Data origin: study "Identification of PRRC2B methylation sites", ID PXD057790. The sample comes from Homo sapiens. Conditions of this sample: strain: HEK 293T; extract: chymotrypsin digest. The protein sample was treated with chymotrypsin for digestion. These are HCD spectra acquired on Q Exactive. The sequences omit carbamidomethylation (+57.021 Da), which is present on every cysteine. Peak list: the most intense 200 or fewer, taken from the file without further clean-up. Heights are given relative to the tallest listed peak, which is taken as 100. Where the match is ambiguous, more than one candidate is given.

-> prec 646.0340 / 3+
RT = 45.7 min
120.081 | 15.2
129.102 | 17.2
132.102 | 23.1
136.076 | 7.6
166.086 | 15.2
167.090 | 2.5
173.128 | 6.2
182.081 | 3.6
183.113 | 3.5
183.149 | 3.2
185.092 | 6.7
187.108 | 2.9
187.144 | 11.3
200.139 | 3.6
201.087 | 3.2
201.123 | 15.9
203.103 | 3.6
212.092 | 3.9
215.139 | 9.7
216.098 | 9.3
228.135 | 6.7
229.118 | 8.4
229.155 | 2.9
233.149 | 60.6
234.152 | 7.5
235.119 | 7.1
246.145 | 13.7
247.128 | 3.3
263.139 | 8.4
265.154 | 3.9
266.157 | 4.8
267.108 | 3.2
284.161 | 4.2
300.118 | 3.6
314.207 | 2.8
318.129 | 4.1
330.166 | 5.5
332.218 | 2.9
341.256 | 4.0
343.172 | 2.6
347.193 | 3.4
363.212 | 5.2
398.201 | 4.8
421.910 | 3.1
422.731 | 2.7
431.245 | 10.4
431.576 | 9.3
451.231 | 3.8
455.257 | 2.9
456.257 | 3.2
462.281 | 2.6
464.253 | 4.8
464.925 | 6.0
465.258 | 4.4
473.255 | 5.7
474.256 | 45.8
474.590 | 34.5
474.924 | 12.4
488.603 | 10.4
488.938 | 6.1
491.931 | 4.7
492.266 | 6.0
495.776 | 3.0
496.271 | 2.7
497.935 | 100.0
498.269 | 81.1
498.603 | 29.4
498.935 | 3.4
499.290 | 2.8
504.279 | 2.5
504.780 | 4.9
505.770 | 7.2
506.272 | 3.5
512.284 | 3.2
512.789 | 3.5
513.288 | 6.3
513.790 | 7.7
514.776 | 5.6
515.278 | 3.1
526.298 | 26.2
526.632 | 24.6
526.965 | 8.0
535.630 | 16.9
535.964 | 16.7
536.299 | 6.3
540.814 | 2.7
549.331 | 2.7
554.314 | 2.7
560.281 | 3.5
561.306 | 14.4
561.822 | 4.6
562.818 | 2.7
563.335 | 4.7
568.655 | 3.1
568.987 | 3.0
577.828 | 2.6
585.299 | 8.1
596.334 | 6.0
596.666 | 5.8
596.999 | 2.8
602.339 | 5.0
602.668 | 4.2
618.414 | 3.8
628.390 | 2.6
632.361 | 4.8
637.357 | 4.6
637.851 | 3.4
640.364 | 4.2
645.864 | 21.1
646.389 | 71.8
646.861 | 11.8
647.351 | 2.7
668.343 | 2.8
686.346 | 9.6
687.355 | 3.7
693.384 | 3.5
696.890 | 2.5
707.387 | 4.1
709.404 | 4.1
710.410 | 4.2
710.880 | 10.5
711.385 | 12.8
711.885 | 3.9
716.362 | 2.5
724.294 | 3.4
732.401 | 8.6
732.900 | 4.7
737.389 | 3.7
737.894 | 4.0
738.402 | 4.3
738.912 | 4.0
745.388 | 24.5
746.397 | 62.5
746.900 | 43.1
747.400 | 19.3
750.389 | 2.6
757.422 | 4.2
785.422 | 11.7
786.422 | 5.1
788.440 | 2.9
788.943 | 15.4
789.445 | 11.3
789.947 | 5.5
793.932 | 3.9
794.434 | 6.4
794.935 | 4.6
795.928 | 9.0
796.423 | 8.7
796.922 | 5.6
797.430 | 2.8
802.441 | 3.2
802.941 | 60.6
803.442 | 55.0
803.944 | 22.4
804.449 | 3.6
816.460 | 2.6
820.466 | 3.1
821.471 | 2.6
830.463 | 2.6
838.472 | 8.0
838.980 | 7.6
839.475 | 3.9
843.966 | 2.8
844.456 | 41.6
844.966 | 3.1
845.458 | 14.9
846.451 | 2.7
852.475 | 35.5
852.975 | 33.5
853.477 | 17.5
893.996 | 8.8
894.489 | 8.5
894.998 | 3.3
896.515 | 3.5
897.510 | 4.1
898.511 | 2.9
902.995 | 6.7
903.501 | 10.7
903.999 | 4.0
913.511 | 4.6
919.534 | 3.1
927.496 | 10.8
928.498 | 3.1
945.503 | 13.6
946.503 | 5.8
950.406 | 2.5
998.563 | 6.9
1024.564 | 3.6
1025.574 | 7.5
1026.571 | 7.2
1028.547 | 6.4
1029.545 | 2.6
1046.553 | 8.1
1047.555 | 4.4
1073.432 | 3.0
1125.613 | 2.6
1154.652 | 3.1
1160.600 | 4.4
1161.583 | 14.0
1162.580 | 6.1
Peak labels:
* 746.397 = b13++
* 233.149 = y2
* 802.941 = b14++
* 803.442 = b14++ isotope
* 746.900 = b13++ isotope
* 852.475 = b15++
* 852.975 = b15++ isotope
* 132.102 = y1
* 803.944 = b14++ 2nd isotope
* 747.400 = b13++ 2nd isotope
* 853.477 = b15++ 2nd isotope
* 788.943 = y14-NH3++
* 711.385 = b12++ isotope
* 785.422 = b7
* 789.445 = y14-NH3++ isotope
* 903.501 = b16++ isotope
* 710.880 = b12++
* 215.139 = y2-H2O
* 686.346 = b6
* 893.996 = b16-H2O++
* 732.401 = y13-NH3++
* 585.299 = b5
* 234.152 = y2 isotope
* 902.995 = b16++
* 794.434 = b14-NH3++
* 789.947 = y14-NH3++ 2nd isotope
* 330.166 = int(ETV)
* 786.422 = b7 isotope
* 732.900 = y13-NH3++ isotope
* 794.935 = b14-NH3++ isotope
* 637.357 = b11-H2O++
* 913.511 = b8
* 738.402 = b13-H2O++ 2nd isotope
* 640.364 = precursor-NH3+++
* 757.422 = a7
* 903.999 = b16++ 2nd isotope
* 737.894 = b13-H2O++ isotope
* 793.932 = b14-H2O++
* 711.885 = b12++ 2nd isotope
* 451.231 = int(LHEA)
* 737.389 = b13-H2O++
* 687.355 = b6 isotope
* 804.449 = b14++ 3rd isotope
* 512.789 = b9-H2O++ isotope
* 512.284 = b9-H2O++
* 456.257 = b4
* 1154.652 = b10
* 332.218 = y3
* 314.207 = y3-H2O
* 843.966 = b15-NH3++
* 577.828 = b10++
* 343.172 = b3
Likeliest peptide: RGEIETVKQLHEAIVTL 0.99
Modifications: none
Calculated monoisotopic mass: 1935.0789 Da
Error: +0.6 ppm
Species: Homo sapiens
Measured neutral mass: 1935.080 Da